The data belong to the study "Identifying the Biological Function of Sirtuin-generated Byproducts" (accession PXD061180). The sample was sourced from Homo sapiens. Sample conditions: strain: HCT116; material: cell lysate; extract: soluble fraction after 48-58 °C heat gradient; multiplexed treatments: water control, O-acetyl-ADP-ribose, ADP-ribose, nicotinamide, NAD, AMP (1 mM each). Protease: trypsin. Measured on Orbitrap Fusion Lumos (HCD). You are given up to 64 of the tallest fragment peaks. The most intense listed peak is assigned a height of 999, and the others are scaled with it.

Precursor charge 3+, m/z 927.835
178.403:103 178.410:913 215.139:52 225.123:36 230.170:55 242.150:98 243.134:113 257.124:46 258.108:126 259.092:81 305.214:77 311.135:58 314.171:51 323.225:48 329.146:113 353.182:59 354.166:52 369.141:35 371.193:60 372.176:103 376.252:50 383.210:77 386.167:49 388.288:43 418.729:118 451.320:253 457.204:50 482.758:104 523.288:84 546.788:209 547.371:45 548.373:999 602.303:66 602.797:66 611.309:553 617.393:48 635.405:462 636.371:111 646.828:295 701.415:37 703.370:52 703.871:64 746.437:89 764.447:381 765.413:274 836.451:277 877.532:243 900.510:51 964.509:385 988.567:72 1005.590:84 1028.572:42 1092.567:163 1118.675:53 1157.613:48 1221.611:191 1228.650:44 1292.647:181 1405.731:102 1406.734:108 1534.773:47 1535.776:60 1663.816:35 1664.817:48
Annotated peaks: 451.32 = y1 +K(tmtpro); 548.37 = y2 +P; 635.41 = y3 +S; 764.45 = y4 +E; 877.53 = y5 +L; 1005.59 = y6 +Q; 1118.68 = y7 +L; 376.25 = b1 +(tmtpro)-A; 523.29 = b2 +M(ox); 636.37 = b3 +L; 765.41 = b4 +E; 836.45 = b5 +A; 964.51 = b6 +Q; 1092.57 = b7 +Q; 1221.61 = b8 +E; 1292.65 = b9 +A; 1405.73 = b10 +L; 1534.77 = b11 +E; 1663.82 = b12 +E; 617.39 = y3-H2O; 746.44 = y4-H2O; 988.57 = y6-NH3; 701.42 = b4-CH4SO; 900.51 = b6-CH4SO; 1028.57 = b7-CH4SO; 1157.61 = b8-CH4SO; 1228.65 = b9-CH4SO; 215.14 = internal LE-CO; 225.12 = internal LE-H2O; 242.15 = internal LQ; 243.13 = internal LE; 257.12 = internal QQ; 258.11 = internal QE; 259.09 = internal EE; 311.14 = internal EAQ-H2O; 314.17 = internal LEA; 329.15 = internal EAQ; 353.18 = internal ELQ-H2O; 354.17 = internal LEE-H2O; 371.19 = internal ELQ; 372.18 = internal LEE; 386.17 = internal QQE; 457.20 = internal EAQQ; 305.21 = intact tag; 1406.73 = b10 13C; 1535.78 = b11 13C; 1664.82 = b12 13C
Candidates, best first:
* (tmtpro)-AM(ox)LEAQQEALEELQLESPK(tmtpro) 99%
Calculated mass: 2780.4763 Da
Bonds covered: 18 of 18
Protein: Large ribosomal subunit protein mL40 (MRPL40, Q9NQ50)
Residues: 138-156
Taxon: Homo sapiens
Neutral mass: 2780.483 Da